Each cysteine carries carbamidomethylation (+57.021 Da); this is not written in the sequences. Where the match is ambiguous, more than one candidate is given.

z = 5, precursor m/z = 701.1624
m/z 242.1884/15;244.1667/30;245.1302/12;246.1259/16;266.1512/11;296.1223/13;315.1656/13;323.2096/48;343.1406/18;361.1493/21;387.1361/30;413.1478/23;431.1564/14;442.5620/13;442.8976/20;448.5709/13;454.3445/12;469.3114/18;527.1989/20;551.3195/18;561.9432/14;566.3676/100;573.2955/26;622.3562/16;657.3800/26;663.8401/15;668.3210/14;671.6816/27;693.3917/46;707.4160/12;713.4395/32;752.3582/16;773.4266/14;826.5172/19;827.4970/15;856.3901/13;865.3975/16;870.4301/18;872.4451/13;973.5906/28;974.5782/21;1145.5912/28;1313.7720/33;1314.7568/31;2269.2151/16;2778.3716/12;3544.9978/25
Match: KIVIKECGGCPTCPECLSVGPSVFIFPPKPK
Match confidence: 90%
Theoretical neutral mass: 3500.7692 Da; Precursor mass error: +1.8 ppm; Measured neutral mass: 3500.776 Da
Ions assigned: y2+ = 244.17, y4+ = 469.31, y5+ = 566.37, y6+ = 713.44, y7+ = 826.52, y8+ = 973.59, y12+ = 1313.77, y12++ = 657.38, b2+ = 242.19, b4+ = 454.34, b10+ = 1145.59, b10++ = 573.30, b12+++ = 448.57, b13++ = 752.36, b15++ = 865.40, b17+++ = 668.32, b12-NH3++ = 663.84, b15-H2O++ = 856.39, int(FP) = 245.13, int(PPK) = 323.21, int(CPE) = 387.14

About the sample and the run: The specimen is from Equus caballus. Plasma lysed in Na2CO3 with inhibitors, sonicated, urea/thiourea denatured, reduced (DTT), alkylated (iodoacetamide), Lys-C/trypsin digested, lipids precipitated with formic acid, desalted; processed in batches of 12; LC-MS/MS on Orbitrap (Exactive Plus / Exploris 480). For digestion, trypsin was used. Precursors were fragmented using HCD.